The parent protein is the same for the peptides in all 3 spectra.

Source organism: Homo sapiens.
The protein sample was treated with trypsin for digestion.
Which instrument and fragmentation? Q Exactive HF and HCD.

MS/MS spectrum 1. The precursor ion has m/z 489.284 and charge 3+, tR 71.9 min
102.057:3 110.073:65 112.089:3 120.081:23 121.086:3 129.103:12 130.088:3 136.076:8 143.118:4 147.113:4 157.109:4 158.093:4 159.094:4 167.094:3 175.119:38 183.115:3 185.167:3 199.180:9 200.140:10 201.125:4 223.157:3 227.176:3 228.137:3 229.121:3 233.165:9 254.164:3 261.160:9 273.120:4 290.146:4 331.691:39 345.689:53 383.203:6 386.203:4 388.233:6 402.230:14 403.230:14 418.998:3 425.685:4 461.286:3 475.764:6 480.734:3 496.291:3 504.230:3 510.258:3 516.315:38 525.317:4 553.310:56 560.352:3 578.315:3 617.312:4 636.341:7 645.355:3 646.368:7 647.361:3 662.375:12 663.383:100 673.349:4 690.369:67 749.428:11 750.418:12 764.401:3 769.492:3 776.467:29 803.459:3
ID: RPEIGHIFLLDR (prob. 0.99)
Fragment ions: 110.073: H immonium; 112.089: R-NH3 immonium; 120.081: F immonium; 121.086: F immonium isotope; 157.109: y1-H2O; 158.093: y1-NH3; 175.119: y1; 199.180: int. LL-CO; 227.176: int. LL; 233.165: int. IF-CO; 254.164: b2; 261.160: int. IF; 273.120: y2-NH3; 290.146: y2; 345.689: b6 2+; 383.203: b3; 386.203: y3-NH3; 402.230: b7 2+; 403.230: y3; 475.764: b8 2+; 496.291: b4; 516.315: y4; 525.317: a5; 553.310: b5; 646.368: b11 2+; 662.375: a6; 663.383: y5; 673.349: b6-NH3; 690.369: b6; 776.467: y6; 803.459: b7

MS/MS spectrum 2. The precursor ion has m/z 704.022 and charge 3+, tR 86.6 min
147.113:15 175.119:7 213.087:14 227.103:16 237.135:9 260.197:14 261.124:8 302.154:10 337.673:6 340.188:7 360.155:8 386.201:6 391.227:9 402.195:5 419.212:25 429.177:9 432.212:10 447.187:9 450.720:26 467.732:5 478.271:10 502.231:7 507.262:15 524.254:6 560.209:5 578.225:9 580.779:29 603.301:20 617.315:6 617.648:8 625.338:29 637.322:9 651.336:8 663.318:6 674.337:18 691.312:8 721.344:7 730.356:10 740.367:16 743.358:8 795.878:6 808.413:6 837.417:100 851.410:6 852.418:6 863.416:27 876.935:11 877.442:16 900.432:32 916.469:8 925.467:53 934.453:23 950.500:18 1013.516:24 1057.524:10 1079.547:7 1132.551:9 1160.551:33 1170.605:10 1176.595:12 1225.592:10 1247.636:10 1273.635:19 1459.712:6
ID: (+42.01)-AFPHRPDAPELPDFSMLK (prob. 0.99)
Fragment ions: 147.113: y1; 213.087: int. PD; 227.103: int. PE; 260.197: y2; 261.124: b2; 340.188: int. PEL; 360.155: int. PDF; 419.212: y7 2+; 432.212: b7 2+; 447.187: int. PDFS; 467.732: b8 2+; 478.271: y4; 578.225: int. PDFSM; 580.779: b10 2+; 603.301: int. PHRPD; 617.315: y16 3+; 617.648: y16 3+ isotope; 625.338: y5; 637.322: b11 2+; 651.336: b5; 674.337: int. PHRPDA; 691.312: int. PDFSML; 730.356: y13 2+; 740.367: y6; 743.358: b13 2+; 808.413: y14 2+; 837.417: y7; 851.410: b15-H2O 2+; 863.416: b7; 876.935: y15 2+; 877.442: y15 2+ isotope; 916.469: y16-H2O 2+; 925.467: y16 2+; 934.453: b8; 950.500: y8; 1079.547: y9; 1132.551: a10; 1160.551: b10; 1176.595: y10; 1247.636: y11; 1273.635: b11; 1459.712: y13

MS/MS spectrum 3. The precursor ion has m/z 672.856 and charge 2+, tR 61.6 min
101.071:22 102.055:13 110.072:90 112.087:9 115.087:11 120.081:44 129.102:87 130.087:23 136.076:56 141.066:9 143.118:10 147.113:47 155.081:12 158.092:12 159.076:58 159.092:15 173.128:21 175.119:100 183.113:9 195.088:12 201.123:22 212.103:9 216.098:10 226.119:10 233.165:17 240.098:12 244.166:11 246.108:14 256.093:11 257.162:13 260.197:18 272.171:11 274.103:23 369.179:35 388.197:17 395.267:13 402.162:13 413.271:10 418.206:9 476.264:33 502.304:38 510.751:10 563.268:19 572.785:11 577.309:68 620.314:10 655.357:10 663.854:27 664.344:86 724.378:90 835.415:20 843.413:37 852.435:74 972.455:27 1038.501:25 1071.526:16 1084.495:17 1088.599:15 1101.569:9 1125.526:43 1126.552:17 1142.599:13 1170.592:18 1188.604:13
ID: RSWQGLDEVVR (prob. 0.99)
Fragment ions: 101.071: Q immonium; 102.055: E immonium; 112.087: R-NH3 immonium; 158.092: y1-NH3; 159.092: W immonium; 175.119: y1; 257.162: y2-NH3; 502.304: y4; 663.854: precursor-H2O 2+; 664.344: precursor-NH3 2+; 843.413: b7; 972.455: b8; 1071.526: b9; 1101.569: y9; 1142.599: a10; 1170.592: b10; 1188.604: y10

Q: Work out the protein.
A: Vacuolar protein sorting-associated protein 33B (VPS33B, Q9H267).

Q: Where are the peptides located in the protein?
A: AFPHRPDAPELPDFSMLK (2-19), RPEIGHIFLLDR (222-233), RSWQGLDEVVR (532-542).

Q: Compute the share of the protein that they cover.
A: They account for 41 of the protein's 617 residues (7%).